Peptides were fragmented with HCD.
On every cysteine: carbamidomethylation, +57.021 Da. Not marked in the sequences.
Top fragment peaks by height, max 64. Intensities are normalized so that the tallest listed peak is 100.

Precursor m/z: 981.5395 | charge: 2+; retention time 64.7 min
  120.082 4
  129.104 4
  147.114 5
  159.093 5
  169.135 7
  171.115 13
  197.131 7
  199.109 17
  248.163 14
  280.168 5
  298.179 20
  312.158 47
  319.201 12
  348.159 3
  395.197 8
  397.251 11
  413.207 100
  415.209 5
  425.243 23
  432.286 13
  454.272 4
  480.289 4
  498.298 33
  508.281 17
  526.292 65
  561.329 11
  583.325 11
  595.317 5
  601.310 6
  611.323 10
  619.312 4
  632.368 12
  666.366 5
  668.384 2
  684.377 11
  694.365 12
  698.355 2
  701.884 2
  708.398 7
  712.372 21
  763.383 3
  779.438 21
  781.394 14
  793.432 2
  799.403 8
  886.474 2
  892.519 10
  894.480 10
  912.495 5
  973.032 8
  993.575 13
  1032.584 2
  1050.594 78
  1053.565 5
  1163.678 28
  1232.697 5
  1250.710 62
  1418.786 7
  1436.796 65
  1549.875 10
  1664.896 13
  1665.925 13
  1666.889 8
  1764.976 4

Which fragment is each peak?
y1	147.11
y2	248.16
y3	319.20
y4	432.29
y5	561.33
y6	632.37
y7	779.44
y8	892.52
y9	993.58
y10	1050.59
y11	1163.68
y12	1250.71
y13	1436.80
y14	1549.88
y15	1664.90
b2	199.11
b3	298.18
b4	413.21
b5	526.29
b6	712.37
b7	799.40
b8	912.50
y1-18	129.10
y10-18	1032.58
y12-18	1232.70
y13-18	1418.79
b3-18	280.17
b4-18	395.20
b5-18	508.28
b6-18	694.37
b7-18	781.39
b8-18	894.48
a2	171.12
a5	498.30
a6	684.38
p-17(2+)	973.03
int PV-28	169.14
int PV	197.13
int PVD	312.16
int FAE	348.16
int PVDI	425.24
int PVDIW	611.32
int PVDIWS	698.36
F immonium	120.08
W immonium	159.09

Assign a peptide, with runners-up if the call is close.
TPVDIWSIGTIFAELATK, 0.99

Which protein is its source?
Cyclin-dependent kinase 1 (CDK1, P06493), residues 183 to 200.

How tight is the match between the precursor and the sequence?
Calc. m/z 981.5328, error +6.9 ppm.